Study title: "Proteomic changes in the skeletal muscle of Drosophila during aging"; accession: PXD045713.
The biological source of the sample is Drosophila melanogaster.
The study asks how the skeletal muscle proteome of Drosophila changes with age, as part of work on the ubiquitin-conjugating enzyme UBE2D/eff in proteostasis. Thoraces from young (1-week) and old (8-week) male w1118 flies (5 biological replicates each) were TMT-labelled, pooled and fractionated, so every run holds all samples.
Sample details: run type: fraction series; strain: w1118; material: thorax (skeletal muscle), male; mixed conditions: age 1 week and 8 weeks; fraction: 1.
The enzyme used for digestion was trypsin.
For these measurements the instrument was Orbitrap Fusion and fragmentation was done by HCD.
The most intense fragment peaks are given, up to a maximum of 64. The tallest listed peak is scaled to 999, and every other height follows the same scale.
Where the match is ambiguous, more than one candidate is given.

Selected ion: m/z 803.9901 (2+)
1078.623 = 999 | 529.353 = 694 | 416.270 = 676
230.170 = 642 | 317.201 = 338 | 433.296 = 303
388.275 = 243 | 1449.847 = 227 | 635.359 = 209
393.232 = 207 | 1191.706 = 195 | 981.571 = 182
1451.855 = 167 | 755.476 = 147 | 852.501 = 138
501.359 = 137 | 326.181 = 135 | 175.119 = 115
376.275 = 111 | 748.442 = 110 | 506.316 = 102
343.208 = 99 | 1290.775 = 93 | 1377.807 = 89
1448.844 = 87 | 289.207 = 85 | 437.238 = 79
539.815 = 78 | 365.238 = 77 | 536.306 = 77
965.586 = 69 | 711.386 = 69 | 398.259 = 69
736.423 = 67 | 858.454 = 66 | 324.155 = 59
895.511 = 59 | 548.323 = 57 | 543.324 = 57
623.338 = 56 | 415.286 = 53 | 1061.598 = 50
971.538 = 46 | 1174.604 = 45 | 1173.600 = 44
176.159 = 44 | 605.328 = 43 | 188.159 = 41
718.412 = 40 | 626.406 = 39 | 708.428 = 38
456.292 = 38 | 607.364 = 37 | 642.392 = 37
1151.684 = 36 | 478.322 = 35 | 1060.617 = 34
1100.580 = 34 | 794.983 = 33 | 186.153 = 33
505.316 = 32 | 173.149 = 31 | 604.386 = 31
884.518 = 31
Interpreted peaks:
m/z 175.12: y1
m/z 230.17: whole tag
m/z 289.21: a1
m/z 317.20: b1
m/z 324.16: internal PPE
m/z 326.18: y3-NH3
m/z 343.21: y3
m/z 388.28: a2
m/z 398.26: b2-H2O
m/z 416.27: b2
m/z 437.24: internal LPPE
m/z 456.29: y4
m/z 501.36: a3
m/z 529.35: b3
m/z 536.31: internal PPELV
m/z 539.82: y10++
m/z 543.32: y5
m/z 623.34: internal PPELVS
m/z 626.41: b4
m/z 642.39: y6
m/z 755.48: y7
m/z 794.98: p-H2O++
m/z 852.50: b6
m/z 884.52: y8
m/z 965.59: b7
m/z 981.57: y9
m/z 1060.62: y10-H2O
m/z 1061.60: y10-NH3
m/z 1078.62: y10
m/z 1151.68: b9
m/z 1191.71: y11
m/z 1290.78: y12
Rank 1: [TMT6plex]-SVLPPELVSLPAR, secure
PTMs: a TMT 6/10/11-plex tag on the N-terminus; Calculated monoisotopic mass: 1605.9657 Da; Precursor error: -0.0 ppm; Backbone bonds with an ion: 11 of 12; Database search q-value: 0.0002; Taxon: Drosophila melanogaster; Stretches of unproven order: P11-A12
Looks chimeric with: [TMT6plex]-YIELFYDGK[TMT6plex] [z=2] - y1 376.28, y2 433.30, b2 506.32, y3 548.32, b3 635.36, y4 711.39, b4 748.44, y5 858.45, b5 895.51, y6 971.54, y7 1100.58, b7 1173.60